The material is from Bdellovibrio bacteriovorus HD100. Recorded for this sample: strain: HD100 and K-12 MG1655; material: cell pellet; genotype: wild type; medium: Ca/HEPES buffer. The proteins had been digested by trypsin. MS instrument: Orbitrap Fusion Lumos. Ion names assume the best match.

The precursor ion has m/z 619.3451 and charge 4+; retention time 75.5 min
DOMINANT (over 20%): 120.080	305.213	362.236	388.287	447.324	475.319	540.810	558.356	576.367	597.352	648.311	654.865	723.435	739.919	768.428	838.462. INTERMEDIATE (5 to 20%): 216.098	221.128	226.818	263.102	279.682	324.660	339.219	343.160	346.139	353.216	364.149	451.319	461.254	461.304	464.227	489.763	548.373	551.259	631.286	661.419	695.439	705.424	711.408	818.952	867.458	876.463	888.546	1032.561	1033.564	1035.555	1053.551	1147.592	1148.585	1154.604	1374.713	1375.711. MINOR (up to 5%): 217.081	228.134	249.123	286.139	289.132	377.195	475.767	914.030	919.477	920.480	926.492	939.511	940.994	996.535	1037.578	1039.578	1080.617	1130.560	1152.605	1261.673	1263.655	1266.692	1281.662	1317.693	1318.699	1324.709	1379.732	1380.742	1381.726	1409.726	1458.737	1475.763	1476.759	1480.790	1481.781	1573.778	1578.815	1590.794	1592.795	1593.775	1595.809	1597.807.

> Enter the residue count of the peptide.
18 residues in total.

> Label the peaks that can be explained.
377.195 [y3 +AMR] | 464.227 [y4 +S] | 551.259 [y5 +S] | 648.311 [y6 +P] | 324.660 [y6++] | 1080.617 [y7 +K[TMTpro]] | 540.810 [y7++] | 597.352 [y8++ +I] | 654.865 [y9++ +D] | 711.408 [y10++ +L] | 739.919 [y11++ +G] | 768.428 [y12++ +G] | 818.952 [y13++ +T] | 876.463 [y14++ +D] | 362.236 [b1 +[TMTpro]-G] | 475.319 [b2 +I] | 576.367 [b3 +T] | 723.435 [b4 +F] | 838.462 [b5 +D] | 939.511 [b6 +T] | 996.535 [b7 +G] | 1053.551 [b8 +G] | 1281.662 [b10 +LD] | 914.030 [b12++ +IK[TMTpro]] | 289.132 [y2-NH3] | 631.286 [y6-NH3] | 867.458 [y14-H2O++] | 940.994 [y15-H2O++] | 558.356 [b3-H2O] | 705.424 [b4-H2O] | 1263.655 [b10-H2O] | 447.324 [a2] | 548.373 [a3] | 695.439 [a4] | 216.098 [internal TGG] | 217.081 [internal DT] | 221.128 [internal TF-CO] | 228.134 [internal GGL] | 249.123 [internal TF] | 263.102 [internal FD] | 286.139 [internal GLD] | 343.160 [internal GGLD] | 346.139 [internal TFD-H2O] | 364.149 [internal TFD] | 661.419 [internal DIK[TMTpro]] | 120.080 [F immonium] | 305.213 [whole tag]

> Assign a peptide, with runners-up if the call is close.
#1 [TMTpro]-GITFDTGGLDIK[TMTpro]PSSAMR: secure, 99%

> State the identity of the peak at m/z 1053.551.
mz=1053.551; ion=b8; description=the first 8 residues (GITFDTGG), charge 1+

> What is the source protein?
Aminopeptidase (AZI86_18895, A0A150WDK2), residues 282 to 299; the same sequence is also encoded elsewhere (other genes: 3).

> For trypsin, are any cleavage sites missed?
It has none.